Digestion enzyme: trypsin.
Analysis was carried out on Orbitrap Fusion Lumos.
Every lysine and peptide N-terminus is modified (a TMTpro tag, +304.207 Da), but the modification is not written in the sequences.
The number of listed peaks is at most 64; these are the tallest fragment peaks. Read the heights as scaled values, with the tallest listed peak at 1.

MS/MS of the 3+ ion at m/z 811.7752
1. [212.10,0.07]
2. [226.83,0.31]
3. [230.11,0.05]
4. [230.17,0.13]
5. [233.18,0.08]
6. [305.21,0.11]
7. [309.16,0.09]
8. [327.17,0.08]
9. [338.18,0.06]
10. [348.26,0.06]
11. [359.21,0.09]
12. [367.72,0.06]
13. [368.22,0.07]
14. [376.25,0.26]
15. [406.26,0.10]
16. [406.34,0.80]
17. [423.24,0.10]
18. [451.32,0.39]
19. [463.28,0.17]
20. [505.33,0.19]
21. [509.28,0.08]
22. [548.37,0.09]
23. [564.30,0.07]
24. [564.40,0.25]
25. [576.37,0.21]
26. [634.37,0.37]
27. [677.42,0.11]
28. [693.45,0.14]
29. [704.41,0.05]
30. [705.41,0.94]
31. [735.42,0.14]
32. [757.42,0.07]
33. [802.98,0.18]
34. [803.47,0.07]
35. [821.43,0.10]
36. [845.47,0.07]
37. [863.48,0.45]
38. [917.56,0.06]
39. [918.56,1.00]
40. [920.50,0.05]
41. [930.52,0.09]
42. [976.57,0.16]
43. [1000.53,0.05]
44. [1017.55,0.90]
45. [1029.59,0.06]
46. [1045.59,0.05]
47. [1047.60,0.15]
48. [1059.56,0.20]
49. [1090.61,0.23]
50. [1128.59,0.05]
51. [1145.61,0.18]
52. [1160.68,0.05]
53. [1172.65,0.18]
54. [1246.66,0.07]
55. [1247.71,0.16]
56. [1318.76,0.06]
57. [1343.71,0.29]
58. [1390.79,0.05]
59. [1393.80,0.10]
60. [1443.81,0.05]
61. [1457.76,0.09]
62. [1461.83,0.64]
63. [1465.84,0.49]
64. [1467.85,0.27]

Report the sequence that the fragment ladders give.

The 3+ precursor ion, m/z 811.7752, has neutral mass 2432.304 Da.

y series | from C-terminus | start H2O + H+ (19.018):
y2 338.18: +319.16 = a gap that fits R + Y (order open)
y? 821.43: +483.25 = a gap of unknown composition
y? 920.50: +99.07 = V
y? 1017.55: +97.05 = P
y? 1145.61: +128.06 = Q
y? 1246.66: +101.05 = T
y? 1343.71: +97.05 = P
y? 1457.76: +114.05 = N
From: last y ion; to: whole peptide (MH+); difference: 975.55 = a gap of unknown composition

b ions in order from the N-terminus, measured from a proton (1.007):
b1 406.26: +405.25 = T with the terminal +304.21
b2 505.33: +99.07 = V
b3 634.37: +129.04 = E
b4 735.42: +101.05 = T
b5 863.48: +128.06 = Q
b6 976.57: +113.09 = L/I
b7 1090.61: +114.04 = N

The steps fix TVETQLNPTQPV(483.25 Da)(319.16 Da), where a mass stands for residues that they leave open. I and L are not distinguished.

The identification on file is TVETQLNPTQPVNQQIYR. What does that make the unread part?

483.25 Da is NQQI, whose residues add up to 483.244.
319.16 Da is YR, whose residues add up to 319.164.
The peptide's calculated mass is 2432.298 Da.

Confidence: very strong, 99%
Peak identities: 305.21 is tag ion, 309.16 is int PTQ-H2O, 327.17 is int PTQ, 338.18 is y2, 406.26 is b1, 505.33 is b2, 509.28 is y8^2+, 634.37 is b3, 735.42 is b4, 821.43 is y6, 845.47 is b5-H2O, 863.48 is b5, 920.50 is y7, 976.57 is b6, 1000.53 is y8-NH3, 1017.55 is y8, 1090.61 is b7, 1128.59 is y9-NH3, 1145.61 is y9, 1246.66 is y10, 1343.71 is y11, 1457.76 is y12
Another precursor seems to contribute: ASLEPQELK (2+), giving 451.32 is y1, 463.28 is b2, 564.40 is y2, 576.37 is b3, 693.45 is y3, 705.41 is b4, 918.56 is y5, 930.52 is b6, 1047.60 is y6, 1059.56 is b7, 1160.68 is y7, 1172.65 is b8, 1247.71 is y8